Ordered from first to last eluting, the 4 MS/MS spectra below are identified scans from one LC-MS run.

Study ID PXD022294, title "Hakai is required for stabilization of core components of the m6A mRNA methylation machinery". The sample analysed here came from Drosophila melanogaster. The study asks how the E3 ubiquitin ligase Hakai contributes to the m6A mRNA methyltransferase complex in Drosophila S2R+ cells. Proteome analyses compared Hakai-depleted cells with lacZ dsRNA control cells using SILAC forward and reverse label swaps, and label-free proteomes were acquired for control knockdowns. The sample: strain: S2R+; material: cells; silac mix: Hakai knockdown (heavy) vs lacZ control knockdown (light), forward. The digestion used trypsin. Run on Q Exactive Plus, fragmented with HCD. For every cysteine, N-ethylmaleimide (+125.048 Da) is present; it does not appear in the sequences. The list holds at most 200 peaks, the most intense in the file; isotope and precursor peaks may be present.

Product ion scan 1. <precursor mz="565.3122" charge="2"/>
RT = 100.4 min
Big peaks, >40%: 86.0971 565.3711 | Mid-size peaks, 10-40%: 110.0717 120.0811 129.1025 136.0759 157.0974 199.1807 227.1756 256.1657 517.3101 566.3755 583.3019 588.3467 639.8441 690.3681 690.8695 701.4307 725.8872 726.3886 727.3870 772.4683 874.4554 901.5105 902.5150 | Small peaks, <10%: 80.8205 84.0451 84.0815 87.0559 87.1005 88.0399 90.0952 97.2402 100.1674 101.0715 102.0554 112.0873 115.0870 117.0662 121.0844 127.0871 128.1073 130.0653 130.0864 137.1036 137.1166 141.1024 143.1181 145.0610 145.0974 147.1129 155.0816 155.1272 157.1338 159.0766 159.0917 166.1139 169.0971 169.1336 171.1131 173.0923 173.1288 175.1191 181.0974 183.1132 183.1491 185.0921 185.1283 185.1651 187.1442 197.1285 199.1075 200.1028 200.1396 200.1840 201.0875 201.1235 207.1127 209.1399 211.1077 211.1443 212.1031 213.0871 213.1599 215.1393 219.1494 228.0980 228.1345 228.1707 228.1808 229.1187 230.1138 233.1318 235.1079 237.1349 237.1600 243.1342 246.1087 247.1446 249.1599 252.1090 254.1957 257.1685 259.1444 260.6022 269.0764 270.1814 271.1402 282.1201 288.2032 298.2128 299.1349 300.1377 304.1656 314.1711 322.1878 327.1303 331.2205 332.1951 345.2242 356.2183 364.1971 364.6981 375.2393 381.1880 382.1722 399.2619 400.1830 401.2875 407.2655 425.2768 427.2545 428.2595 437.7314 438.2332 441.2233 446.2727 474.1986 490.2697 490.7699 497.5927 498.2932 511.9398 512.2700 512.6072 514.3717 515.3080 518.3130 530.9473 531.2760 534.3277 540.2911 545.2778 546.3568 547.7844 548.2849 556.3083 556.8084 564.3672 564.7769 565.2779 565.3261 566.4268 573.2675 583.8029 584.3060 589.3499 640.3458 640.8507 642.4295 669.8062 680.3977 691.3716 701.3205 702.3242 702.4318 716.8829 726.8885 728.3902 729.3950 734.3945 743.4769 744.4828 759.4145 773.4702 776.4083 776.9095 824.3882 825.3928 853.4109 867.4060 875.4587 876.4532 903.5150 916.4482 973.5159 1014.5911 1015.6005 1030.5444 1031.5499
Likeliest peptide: VGVFPDNFVK[Label:13C(6)15N(2)] (confidence 0.99)
Mass error: +3.5 ppm; Bonds covered: 7 of 9
Annotation: 727.3870 y6, 120.0811 F immonium, 256.1657 b3, 874.4554 y7, 129.1025 a2, 157.0974 b2, 728.3902 y6 13C, 364.1971 y6^2+, 1030.5444 y9, 155.1272 y1, 437.7314 y7^2+, 875.4587 y7 13C, 137.1166 y1-H2O, 515.3080 y4, 87.0559 N immonium, 304.1656 int(GVF), 474.1986 int(FPDN), 1031.5499 y9 13C, 438.2332 y7^2+ 13C, 364.6981 y6^2+ 13C, 573.2675 int(PDNFV), 121.0844 F immonium 13C, 257.1685 b3 13C, 973.5159 y8, 88.0399 D immonium, 254.1957 y2, 228.1707 a3, 729.3950 y6 13C2, 556.3083 parent-H2O^2+, 327.1303 int(PDN)

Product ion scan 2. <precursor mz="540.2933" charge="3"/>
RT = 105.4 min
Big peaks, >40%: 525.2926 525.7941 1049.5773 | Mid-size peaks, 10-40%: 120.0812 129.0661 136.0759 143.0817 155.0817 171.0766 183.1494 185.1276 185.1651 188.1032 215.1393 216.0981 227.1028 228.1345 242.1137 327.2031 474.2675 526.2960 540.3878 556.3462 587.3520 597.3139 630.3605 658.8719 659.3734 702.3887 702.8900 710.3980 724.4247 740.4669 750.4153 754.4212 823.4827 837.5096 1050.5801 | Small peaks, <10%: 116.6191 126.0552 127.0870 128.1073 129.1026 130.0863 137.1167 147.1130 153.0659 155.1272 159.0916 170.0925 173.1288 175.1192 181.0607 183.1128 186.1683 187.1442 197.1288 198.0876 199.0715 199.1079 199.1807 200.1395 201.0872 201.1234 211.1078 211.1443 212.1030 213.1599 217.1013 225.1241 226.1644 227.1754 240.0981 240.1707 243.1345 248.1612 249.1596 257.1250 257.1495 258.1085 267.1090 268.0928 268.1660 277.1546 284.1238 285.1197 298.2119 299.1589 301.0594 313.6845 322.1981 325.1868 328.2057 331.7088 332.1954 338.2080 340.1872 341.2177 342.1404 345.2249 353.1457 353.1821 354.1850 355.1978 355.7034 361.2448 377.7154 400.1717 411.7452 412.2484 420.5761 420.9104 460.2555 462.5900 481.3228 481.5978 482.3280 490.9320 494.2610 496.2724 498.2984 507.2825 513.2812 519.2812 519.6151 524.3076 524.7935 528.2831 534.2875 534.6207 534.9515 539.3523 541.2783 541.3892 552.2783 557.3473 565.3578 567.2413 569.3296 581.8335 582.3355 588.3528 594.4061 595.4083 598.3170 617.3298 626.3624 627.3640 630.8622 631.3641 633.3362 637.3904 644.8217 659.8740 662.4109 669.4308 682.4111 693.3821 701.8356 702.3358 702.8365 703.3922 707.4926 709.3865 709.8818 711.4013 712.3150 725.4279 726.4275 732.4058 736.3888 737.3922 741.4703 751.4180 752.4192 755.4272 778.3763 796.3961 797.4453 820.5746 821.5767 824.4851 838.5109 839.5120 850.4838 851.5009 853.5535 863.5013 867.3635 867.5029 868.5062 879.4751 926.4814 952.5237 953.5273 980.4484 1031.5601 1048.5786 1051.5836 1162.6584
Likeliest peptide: NTSGPLPEIIHQFR[Label:13C(6)15N(4)] (confidence 0.99)
Mass error: +4.8 ppm; Bonds covered: 12 of 13
Annotation: 525.2926 y8^2+, 1049.5773 y8, 525.7941 y8^2+ 13C, 216.0981 b2, 1050.5801 y8 13C, 188.1032 a2, 242.1137 int(SGP), 597.3139 y4, 658.8719 y11^2+, 702.3887 y12^2+, 710.3980 y5, 215.1393 int(EI-CO), 155.0817 int(GP), 183.1494 int(PL-CO), 630.3605 y10^2+, 823.4827 y6, 227.1028 int(PE), 659.3734 y11^2+ 13C, 120.0812 F immonium, 702.8900 y12^2+ 13C, 526.2960 y8^2+ 13C2, 185.1276 y1, 460.2555 y3, 534.2875 parent-H2O^3+, 630.8622 y10^2+ 13C, 199.0715 b2-NH3, 1051.5836 y8 13C2, 211.1443 int(PL), 581.8335 y9^2+, 534.6207 parent-H2O^3+ 13C, 340.1872 int(LPE), 952.5237 y7, 332.1954 y2, 199.1079 int(PE-CO), 299.1589 y4^2+, 198.0876 b2-H2O, 127.0870 int(GP-CO), 711.4013 y5 13C, 355.1978 int(SGPL), 598.3170 y4 13C, 243.1345 int(EI), 199.1807 int(II-CO), 285.1197 b3-H2O, 703.3922 y12^2+ 13C2, 1162.6584 y9, 268.1660 int(GPL), 227.1754 int(II), 534.9515 parent-H2O^3+ 13C2, 342.1404 b4-H2O, 582.3355 y9^2+ 13C, 1031.5601 y8-H2O, 824.4851 y6 13C, 225.1241 int(EI-H2O), 659.8740 y11^2+ 13C2, 953.5273 y7 13C, 552.2783 b6-H2O, 217.1013 b2 13C, 412.2484 y6^2+, 631.3641 y10^2+ 13C2, 778.3763 b8-H2O

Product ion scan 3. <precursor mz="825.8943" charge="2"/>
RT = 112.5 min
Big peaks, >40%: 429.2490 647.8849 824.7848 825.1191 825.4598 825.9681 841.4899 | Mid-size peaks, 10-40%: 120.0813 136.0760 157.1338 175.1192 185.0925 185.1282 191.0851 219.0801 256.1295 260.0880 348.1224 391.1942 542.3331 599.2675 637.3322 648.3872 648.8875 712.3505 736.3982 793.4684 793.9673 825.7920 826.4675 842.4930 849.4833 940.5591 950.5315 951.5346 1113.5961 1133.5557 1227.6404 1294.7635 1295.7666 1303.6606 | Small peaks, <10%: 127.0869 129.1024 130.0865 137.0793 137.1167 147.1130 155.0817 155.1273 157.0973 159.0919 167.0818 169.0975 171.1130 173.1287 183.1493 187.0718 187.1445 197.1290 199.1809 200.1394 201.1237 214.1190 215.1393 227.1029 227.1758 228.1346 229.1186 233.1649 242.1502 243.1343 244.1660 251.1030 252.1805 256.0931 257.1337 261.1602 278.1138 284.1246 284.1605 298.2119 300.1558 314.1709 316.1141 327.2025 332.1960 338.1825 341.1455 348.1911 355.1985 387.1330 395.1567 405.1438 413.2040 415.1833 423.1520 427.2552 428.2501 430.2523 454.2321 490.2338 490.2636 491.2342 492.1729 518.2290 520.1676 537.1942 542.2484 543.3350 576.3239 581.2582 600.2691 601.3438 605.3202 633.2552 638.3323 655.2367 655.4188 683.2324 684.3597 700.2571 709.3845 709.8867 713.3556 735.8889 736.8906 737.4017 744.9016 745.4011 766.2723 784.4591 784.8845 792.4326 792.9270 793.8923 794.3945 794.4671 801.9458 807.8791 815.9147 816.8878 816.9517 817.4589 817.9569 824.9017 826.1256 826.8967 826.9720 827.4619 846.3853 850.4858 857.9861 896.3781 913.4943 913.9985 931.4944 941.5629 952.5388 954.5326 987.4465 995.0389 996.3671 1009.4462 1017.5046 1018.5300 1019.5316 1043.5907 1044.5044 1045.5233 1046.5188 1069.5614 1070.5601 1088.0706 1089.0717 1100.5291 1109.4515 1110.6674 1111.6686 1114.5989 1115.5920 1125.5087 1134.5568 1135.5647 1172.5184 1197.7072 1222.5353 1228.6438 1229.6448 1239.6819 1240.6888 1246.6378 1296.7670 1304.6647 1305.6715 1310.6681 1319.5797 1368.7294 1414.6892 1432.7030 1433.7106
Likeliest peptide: SGDYNYTIVFVSER isolated at M+1 (confidence 0.99)
Bonds covered: 10 of 13
Annotation: 950.5315 y8, 736.3982 y6, 136.0760 Y immonium, 637.3322 y5, 849.4833 y7, 1113.5961 y9, 951.5346 y8 13C, 175.1192 y1, 260.0880 b3, 391.1942 y3, 120.0813 F immonium, 1227.6404 y10, 1114.5989 y9 13C, 1228.6438 y10 13C, 405.1438 b4-H2O, 520.1676 b5-NH3, 737.4017 y6 13C, 395.1567 a4, 850.4858 y7 13C, 700.2571 b6, 638.3323 y5 13C, 490.2636 y4, 537.1942 b5, 683.2324 b6-NH3, 952.5388 y8 13C2, 423.1520 b4, 896.3781 b8-H2O, 605.3202 y10-H2O^2+, 816.8878 parent-NH3^2+, 1229.6448 y10 13C2, 137.0793 Y immonium 13C

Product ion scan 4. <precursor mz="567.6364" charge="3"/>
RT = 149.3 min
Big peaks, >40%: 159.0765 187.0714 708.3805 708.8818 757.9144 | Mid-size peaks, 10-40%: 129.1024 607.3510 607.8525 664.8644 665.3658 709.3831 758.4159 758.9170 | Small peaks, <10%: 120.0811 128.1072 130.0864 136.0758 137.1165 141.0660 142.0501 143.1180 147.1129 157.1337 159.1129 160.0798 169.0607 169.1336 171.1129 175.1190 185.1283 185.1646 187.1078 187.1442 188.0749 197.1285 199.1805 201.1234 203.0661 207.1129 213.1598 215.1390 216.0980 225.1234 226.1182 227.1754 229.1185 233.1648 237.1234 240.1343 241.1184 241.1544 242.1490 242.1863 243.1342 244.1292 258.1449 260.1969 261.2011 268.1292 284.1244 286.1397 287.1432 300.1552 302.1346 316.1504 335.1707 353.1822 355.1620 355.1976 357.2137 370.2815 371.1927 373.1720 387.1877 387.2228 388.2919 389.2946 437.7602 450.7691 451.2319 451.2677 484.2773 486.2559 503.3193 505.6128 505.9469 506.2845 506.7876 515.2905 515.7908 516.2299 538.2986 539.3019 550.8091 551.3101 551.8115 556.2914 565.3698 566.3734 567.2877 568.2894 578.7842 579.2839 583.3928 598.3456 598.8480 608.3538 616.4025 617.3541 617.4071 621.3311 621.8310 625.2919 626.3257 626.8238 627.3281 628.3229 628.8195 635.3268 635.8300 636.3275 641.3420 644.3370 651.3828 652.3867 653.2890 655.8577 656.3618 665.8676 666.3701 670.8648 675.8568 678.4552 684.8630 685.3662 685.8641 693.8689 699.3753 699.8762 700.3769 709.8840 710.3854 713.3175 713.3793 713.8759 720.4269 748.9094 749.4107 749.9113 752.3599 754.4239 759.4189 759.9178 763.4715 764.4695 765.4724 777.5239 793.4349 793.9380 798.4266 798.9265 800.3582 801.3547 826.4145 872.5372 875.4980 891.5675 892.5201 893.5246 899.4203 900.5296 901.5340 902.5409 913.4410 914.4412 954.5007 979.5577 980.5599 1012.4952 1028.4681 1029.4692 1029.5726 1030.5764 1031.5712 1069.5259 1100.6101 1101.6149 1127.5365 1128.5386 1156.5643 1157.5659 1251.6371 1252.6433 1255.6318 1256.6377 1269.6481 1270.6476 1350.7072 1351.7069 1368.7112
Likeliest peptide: DAVSDLAQ[Deamidated]HFLDKIK (confidence 0.99)
Mass error: +5.4 ppm; Bonds covered: 14 of 14
Annotation: 708.3805 y12^2+, 708.8818 y12^2+ 13C, 159.0765 a2, 187.0714 b2, 757.9144 y13^2+, 758.4159 y13^2+ 13C, 709.3831 y12^2+ 13C2, 664.8644 y11^2+, 607.3510 y10^2+, 758.9170 y13^2+ 13C2, 665.3658 y11^2+ 13C, 607.8525 y10^2+ 13C, 129.1024 y1-H2O, 286.1397 b3, 147.1129 y1, 900.5296 y7, 388.2919 y3, 699.3753 y12-H2O^2+, 550.8091 y9^2+, 709.8840 y12^2+ 13C3, 260.1969 y2, 759.4189 y13^2+ 13C3, 763.4715 y6, 699.8762 y12-H2O^2+ 13C, 748.9094 y13-H2O^2+, 316.1504 int(SDL), 551.3101 y9^2+ 13C, 1029.5726 y8, 1100.6101 y9, 749.4107 y13-H2O^2+ 13C, 130.0864 y1-NH3, 258.1449 a3, 665.8676 y11^2+ 13C2, 187.1078 int(VS), 616.4025 y5, 901.5340 y7 13C, 188.0749 b2 13C, 160.0798 a2 13C, 450.7691 y7^2+, 608.3538 y10^2+ 13C2, 120.0811 F immonium, 503.3193 y4, 143.1180 int(AV-CO), 387.1877 int(SDLA), 302.1346 int(VSD), 1101.6149 y9 13C, 1030.5764 y8 13C, 700.3769 y12-H2O^2+ 13C2, 515.2905 y8^2+, 201.1234 int(DL-CO), 159.1129 int(VS-CO), 373.1720 b4, 451.2677 y7^2+ 13C, 185.1283 int(LA), 749.9113 y13-H2O^2+ 13C2, 203.0661 int(SD), 389.2946 y3 13C, 157.1337 int(LA-CO), 244.1292 int(DK), 229.1185 int(DL), 242.1863 y2-H2O, 284.1244 int(VSD-H2O), 171.1129 int(AV), 268.1292 b3-H2O, 505.6128 y13^3+, 655.8577 y11-H2O^2+, 287.1432 b3 13C, 551.8115 y9^2+ 13C2, 506.2845 y8-H2O^2+, 793.4349 y14^2+, 617.4071 y5 13C, 666.3701 y11^2+ 13C3, 598.3456 y10-H2O^2+, 505.9469 y13^3+ 13C, 515.7908 y8^2+ 13C, 656.3618 y11-H2O^2+ 13C, 902.5409 y7 13C2, 793.9380 y14^2+ 13C, 357.2137 int(LDK), 370.2815 y3-H2O, 355.1620 b4-H2O, 598.8480 y10-H2O^2+ 13C, 300.1552 int(DLA), 451.2319 int(LAQ[Deamidated]H), 506.7876 y8-H2O^2+ 13C, 169.0607 b2-H2O, 1031.5712 y8 13C2, 261.2011 y2 13C